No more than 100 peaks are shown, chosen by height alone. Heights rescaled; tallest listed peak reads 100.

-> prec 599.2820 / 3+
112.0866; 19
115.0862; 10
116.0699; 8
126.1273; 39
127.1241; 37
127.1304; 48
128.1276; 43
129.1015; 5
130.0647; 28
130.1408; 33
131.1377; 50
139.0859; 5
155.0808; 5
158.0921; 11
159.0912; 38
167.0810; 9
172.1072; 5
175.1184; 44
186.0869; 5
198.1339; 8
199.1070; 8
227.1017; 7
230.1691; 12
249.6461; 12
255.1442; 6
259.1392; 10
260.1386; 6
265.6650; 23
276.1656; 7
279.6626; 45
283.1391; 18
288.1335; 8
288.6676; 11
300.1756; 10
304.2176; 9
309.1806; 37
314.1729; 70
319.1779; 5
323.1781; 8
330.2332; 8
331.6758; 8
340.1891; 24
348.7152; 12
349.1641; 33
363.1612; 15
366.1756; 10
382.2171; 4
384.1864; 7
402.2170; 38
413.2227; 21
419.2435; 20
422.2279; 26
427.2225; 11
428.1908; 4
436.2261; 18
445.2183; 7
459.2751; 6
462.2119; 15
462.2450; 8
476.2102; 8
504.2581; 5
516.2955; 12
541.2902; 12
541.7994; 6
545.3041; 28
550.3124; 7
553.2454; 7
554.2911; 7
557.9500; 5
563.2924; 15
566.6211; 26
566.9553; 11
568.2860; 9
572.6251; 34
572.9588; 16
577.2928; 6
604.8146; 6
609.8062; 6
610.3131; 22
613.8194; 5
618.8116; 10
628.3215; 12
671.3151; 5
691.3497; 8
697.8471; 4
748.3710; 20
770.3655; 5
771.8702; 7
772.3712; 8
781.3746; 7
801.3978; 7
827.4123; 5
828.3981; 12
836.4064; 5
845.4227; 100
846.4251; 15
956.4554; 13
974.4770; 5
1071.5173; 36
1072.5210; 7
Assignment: [+229.1629]-GDRS[+79.9663]PEPGQTWTR
P(correct): 0.99
Alternatives: none
Mods: a TMT 6/10/11-plex tag on the N-terminus and phosphorylation on S4 | Elemental formula: C70[13C]4H116N22[15N]O27P | Theoretical neutral mass: 1794.8253 Da | Share of listed intensity explained: 61% | Backbone bonds with an ion: 10 of 12 | Protein's organism: Homo sapiens | Precursor neutral mass: 1794.824 Da
Assigned peaks: y7 = 845.4227 | b4-H3PO4^2 = 314.1729 | reporter = 131.1377 | reporter = 127.1304 | b3^2 = 279.6626 | y1 = 175.1184 | reporter = 128.1276 | reporter = 126.1273 | immonium W = 159.0912 | b2 = 402.2170 | reporter = 127.1241 | y9 = 1071.5173 | reporter = 130.1408 | precursor-H3PO4^3 = 566.6211 | y6 = 748.3710 | immonium R-NH3 = 112.0866 | int PGQ = 283.1391 | b4^2 = 363.1612 | y4 = 563.2924 | y7 iso1 = 846.4251 | y8-H2O = 956.4554 | y7-NH3 = 828.3981 | whole tag = 230.1691 | b3-NH3 = 541.2902 | precursor-H3PO4^3 iso1 = 566.9553 | y1-NH3 = 158.0921 | b6-H3PO4^2 = 427.2225 | y6-NH3^2 = 366.1756 | y2-NH3 = 259.1392 | b10-H3PO4^2 = 618.8116 | b9-H3PO4^2 = 568.2860 | y3 = 462.2450 | b6^2 = 476.2102 | int PE-CO = 199.1070 | y5 = 691.3497 | int TW = 288.1335 | y2 = 276.1656 | y9 iso1 = 1072.5210 | int PGQT = 384.1864 | int PE = 227.1017 | y3-NH3 = 445.2183 | b8^2 = 553.2454 | int TW-CO = 260.1386 | int PG = 155.0808 | y7-H2O = 827.4123 | int PGQTWT = 671.3151 | b8-H3PO4^2 = 504.2581 | int GQ = 186.0869

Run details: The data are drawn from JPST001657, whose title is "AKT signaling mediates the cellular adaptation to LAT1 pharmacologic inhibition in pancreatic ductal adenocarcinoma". Source organism: Homo sapiens. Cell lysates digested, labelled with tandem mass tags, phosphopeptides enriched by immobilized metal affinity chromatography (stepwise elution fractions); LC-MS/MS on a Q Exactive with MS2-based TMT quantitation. Digestion was done with trypsin. Acquired on Q Exactive.